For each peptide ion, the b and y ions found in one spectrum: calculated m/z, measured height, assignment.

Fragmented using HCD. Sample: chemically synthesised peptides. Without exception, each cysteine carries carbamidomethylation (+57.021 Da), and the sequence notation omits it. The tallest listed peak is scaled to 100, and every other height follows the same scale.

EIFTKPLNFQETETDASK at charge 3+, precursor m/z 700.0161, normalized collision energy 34
147.113 41 y1+
234.145 60 y2+
243.134 53 b2+
305.182 81 y3+
376.177 3 y7++
390.202 6 b3+
420.209 47 y4+
491.250 4 b4+
521.257 88 y5+
619.345 3 b5+
635.283 2 y11++
650.299 44 y6+
691.825 14 y12++
740.352 22 y13++
751.347 100 y7+
804.399 18 y14++
829.482 6 b7+
854.923 4 y15++
880.389 96 y8+
928.457 12 y16++
943.525 4 b8+
1008.448 25 y9+
1155.516 15 y10+
1269.559 14 y11+
1382.643 5 y12+
1479.696 33 y13+

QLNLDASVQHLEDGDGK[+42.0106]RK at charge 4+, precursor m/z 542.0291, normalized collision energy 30
147.113 9 y1+
242.150 15 b2+
265.674 51 y4++
303.214 2 y2+
351.698 34 y6++
356.193 5 b3+
399.539 14 y10+++
409.212 9 y7++
442.225 3 y11+++
473.733 13 y8++
475.248 13 y12+++
504.258 53 y13+++
527.938 55 y14+++
530.275 23 y9++
530.341 10 y4+
566.280 100 y15+++
598.805 74 y10++
603.974 20 y16+++
641.989 6 y17+++
662.834 43 y11++
673.668 3 b18+++
702.389 12 y6+
712.368 28 y12++
755.884 60 y13++
791.403 41 y14++
817.416 9 y7+
848.916 75 y15++
905.458 8 y16++
946.459 10 y8+
1059.543 7 y9+

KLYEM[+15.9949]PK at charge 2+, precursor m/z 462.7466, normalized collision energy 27
147.113 18 y1+
242.186 11 b2+
244.166 26 y2+
391.201 9 y3+
405.250 4 b3+
520.244 12 y4+
534.292 1 b4+
681.328 5 b5+
683.307 100 y5+
778.380 5 b6+
796.391 81 y6+

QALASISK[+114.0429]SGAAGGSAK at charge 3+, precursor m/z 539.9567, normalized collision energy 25
147.113 5 y1+
200.103 15 b2+
218.150 3 y2+
245.635 2 y6++
281.153 2 y7++
305.182 2 y3+
309.664 2 y8++
313.187 11 b3+
353.180 5 y9++
362.203 4 y4+
384.224 4 b4+
419.225 30 y5+
457.259 1 b8++
471.256 5 b5+
474.249 31 y10++
490.262 40 y6+
517.765 63 y11++
561.299 23 y7+
574.307 24 y12++
584.340 5 b6+
617.823 52 y13++
618.321 100 y8+
653.341 56 y14++
671.372 6 b7+
700.860 3 b15++
705.353 93 y9+
709.884 38 y15++
745.402 13 y16++
947.490 6 y10+
1034.522 10 y11+

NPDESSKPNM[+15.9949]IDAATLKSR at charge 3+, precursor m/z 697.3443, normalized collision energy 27
175.119 4 y1+
212.103 40 b2+
262.151 9 y2+
302.692 7 y5++
327.130 13 b3+
338.211 9 y6++
373.730 24 y7++
390.246 13 y3+
431.243 11 y8++
456.173 20 b4+
487.785 9 y9++
503.330 16 y4+
543.205 7 b5+
558.735 11 b10++
561.303 7 y10++
604.378 33 y5+
615.277 9 b11++
618.324 4 y11++
630.237 4 b6+
666.851 100 y12++
672.790 13 b12++
675.415 33 y6+
708.309 7 b13++
730.898 13 y13++
743.828 2 b14++
746.452 33 y7+
758.332 7 b7+
774.414 24 y14++
817.930 56 y15++
861.479 53 y8+
882.451 47 y16++
939.965 49 y17++
974.563 13 y9+
988.491 4 y18++
1332.694 7 y12+

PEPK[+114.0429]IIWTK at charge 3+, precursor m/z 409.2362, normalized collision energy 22
147.113 15 y1+
217.624 2 y3++
227.103 37 b2+
248.160 21 y2+
274.166 19 y4++
283.650 25 b4++
330.708 4 y5++
340.192 29 b5++
396.734 9 b6++
434.240 100 y3+
451.777 1 y6++
489.774 2 b7++
500.303 49 y7++
547.324 100 y4+
566.293 26 b4+
660.408 22 y5+
679.377 47 b5+
792.461 8 b6+

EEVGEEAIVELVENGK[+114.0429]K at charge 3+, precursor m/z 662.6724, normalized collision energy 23
147.113 2 y1+
259.092 15 b2+
358.161 3 b3+
394.717 2 y6++
415.182 1 b4+
446.272 3 y3+
451.259 2 y7++
515.780 2 y8++
560.315 6 y4+
565.314 4 y9++
621.856 4 y10++
657.375 13 y11++
689.358 12 y5+
721.896 33 y12++
744.305 2 b7+
786.417 16 y13++
788.426 9 y6+
814.928 100 y14++
857.389 3 b8+
864.462 33 y15++
901.510 5 y7+
956.457 2 b9+
1030.553 5 y8+
1085.500 2 b10+
1129.621 4 y9+

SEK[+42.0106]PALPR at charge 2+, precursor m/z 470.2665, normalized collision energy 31
175.119 1 y1+
217.082 6 b2+
272.172 6 y2+
277.176 6 y5++
362.229 12 y6++
385.256 2 y3+
387.187 15 b3+
456.293 6 y4+
553.346 100 y5+
723.451 13 y6+

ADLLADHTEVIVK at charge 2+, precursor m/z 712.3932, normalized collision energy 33
147.113 57 y1+
187.071 11 b2+
246.181 58 y2+
300.155 100 b3+
359.265 15 y3+
413.239 29 b4+
458.334 11 y4+
470.759 7 y8++
483.730 2 b9++
484.277 5 b5+
506.277 24 y9++
533.264 2 b10++
562.819 41 y10++
587.376 8 y5+
599.304 4 b6+
619.361 37 y11++
676.875 13 y12++
688.424 20 y6+
736.362 10 b7+
825.483 30 y7+
837.410 8 b8+
940.510 40 y8+
966.453 33 b9+
1011.547 73 y9+
1065.521 76 b10+
1124.631 23 y10+
1178.605 48 b11+
1237.715 3 y11+
1277.674 12 b12+

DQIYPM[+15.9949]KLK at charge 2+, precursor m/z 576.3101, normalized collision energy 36
147.113 5 y1+
244.093 100 b2+
260.197 4 y2+
316.694 4 y5++
357.177 15 b3+
388.292 8 y3+
398.225 1 y6++
535.327 4 y4+
632.380 42 y5+
795.443 21 y6+
908.527 9 y7+

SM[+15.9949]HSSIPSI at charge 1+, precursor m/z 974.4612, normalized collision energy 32
235.075 6 b2+
316.187 27 y3+
372.134 57 b3+
429.271 6 y4+
459.166 100 b4+
546.198 90 b5+
659.282 94 b6+
740.394 20 y7+

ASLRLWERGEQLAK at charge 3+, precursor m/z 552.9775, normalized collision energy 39
159.076 18 b2+
272.160 7 b3+
535.299 7 b9++
693.386 100 y11++
749.928 28 y12++
793.444 21 y13++
801.458 17 y7+
1069.590 9 b9+